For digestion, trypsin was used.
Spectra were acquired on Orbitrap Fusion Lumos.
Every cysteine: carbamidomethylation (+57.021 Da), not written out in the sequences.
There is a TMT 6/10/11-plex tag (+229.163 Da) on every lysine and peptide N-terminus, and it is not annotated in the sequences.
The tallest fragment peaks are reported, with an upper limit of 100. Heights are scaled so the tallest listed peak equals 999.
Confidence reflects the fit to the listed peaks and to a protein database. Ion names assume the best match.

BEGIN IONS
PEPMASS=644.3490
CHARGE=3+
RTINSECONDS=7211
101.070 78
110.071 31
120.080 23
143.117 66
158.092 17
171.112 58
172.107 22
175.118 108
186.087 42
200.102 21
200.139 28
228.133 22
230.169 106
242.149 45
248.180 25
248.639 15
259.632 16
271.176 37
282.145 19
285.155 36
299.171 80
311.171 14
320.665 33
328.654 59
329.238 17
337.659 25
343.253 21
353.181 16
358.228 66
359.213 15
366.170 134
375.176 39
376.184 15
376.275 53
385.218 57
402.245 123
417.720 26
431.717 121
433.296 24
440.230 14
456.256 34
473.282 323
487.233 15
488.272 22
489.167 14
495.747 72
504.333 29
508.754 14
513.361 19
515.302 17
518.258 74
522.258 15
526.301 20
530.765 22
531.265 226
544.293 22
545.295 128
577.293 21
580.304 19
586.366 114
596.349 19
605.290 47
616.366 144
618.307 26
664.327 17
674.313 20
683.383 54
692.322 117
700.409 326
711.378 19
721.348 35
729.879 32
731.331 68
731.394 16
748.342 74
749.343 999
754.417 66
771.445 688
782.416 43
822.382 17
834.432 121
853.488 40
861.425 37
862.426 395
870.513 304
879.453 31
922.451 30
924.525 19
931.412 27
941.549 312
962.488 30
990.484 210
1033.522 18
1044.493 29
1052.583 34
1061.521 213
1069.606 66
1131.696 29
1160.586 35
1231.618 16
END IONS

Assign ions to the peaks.
101.070 (Imm-Q), 143.117 (internal GL-28), 158.092 (y1-17), 171.112 (internal GL), 172.107 (internal QA-28), 175.118 (y1), 186.087 (internal AN), 200.102 (internal QA), 200.139 (internal NI-28), 228.133 (internal NI), 230.169 (cleaved tag), 242.149 (internal LQ), 271.176 (y2-17), 285.155 (internal VAN), 299.171 (internal GLQ), 358.228 (b1), 385.218 (y4-17), 402.245 (y4), 456.256 (y5-17), 473.282 (y5), 518.258 (b2), 577.293 (a3), 586.366 (y6), 605.290 (b3), 664.327 (a4), 674.313 (b4-18), 683.383 (y7-17), 692.322 (b4), 700.409 (y7), 721.348 (a5), 731.331 (b5-18), 749.343 (b5), 754.417 (y8-17), 771.445 (y8), 834.432 (a6), 853.488 (y9-17), 862.426 (b6), 870.513 (y9), 924.525 (y10-17), 941.549 (y10), 962.488 (a7), 990.484 (b7), 1033.522 (a8), 1044.493 (b8-17), 1052.583 (y11-17), 1061.521 (b8), 1069.606 (y11), 1160.586 (b9), 1231.618 (b10)

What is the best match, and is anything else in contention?
* QCSSGLQAVANIAGGIR, 0.99

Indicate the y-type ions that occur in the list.
y1, y4, y5, y6, y7, y8, y9, y10 and y11.

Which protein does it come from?
acetyl-CoA C-acetyltransferase (ACAA1, A0ABI7WP29), residues 124 to 140.

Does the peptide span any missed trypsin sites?
No missed sites.